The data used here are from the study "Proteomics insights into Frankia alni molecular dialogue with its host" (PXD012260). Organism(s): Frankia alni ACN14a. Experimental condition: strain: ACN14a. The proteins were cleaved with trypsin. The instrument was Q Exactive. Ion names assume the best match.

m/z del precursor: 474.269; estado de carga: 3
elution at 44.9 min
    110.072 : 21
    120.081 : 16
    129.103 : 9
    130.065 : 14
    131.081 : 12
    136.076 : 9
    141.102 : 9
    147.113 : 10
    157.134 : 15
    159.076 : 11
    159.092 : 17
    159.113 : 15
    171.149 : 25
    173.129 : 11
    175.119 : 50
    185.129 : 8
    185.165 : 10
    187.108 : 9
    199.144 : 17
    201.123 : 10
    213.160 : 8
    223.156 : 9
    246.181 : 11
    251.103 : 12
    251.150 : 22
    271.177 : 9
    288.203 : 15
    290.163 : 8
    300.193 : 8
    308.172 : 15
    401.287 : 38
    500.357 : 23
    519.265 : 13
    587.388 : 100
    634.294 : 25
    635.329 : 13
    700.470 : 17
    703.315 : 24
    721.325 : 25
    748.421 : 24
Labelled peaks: 110.072 [H immonium]; 159.113 [internal SV-CO]; 173.129 [internal SL-CO]; 175.119 [y1]; 185.165 [internal VL-CO]; 187.108 [internal SV]; 201.123 [internal SL]; 213.160 [internal VL]; 223.156 [a2]; 251.150 [b2]; 271.177 [y2-NH3]; 288.203 [y2]; 290.163 [b3-H2O]; 300.193 [internal LSV]; 308.172 [b3]; 401.287 [y3]; 500.357 [y4]; 519.265 [b5]; 587.388 [y5]; 634.294 [b6]; 700.470 [y6]; 703.315 [b7-H2O]; 721.325 [b7]
What it could be:
* HLGPNDSLSVLIR [99%]
Mods: none; Chemical formula: C62H105N19O19; Theoretical neutral mass: 1419.7834 Da; Bond coverage: 10 of 12; Observed mass: 1419.785 Da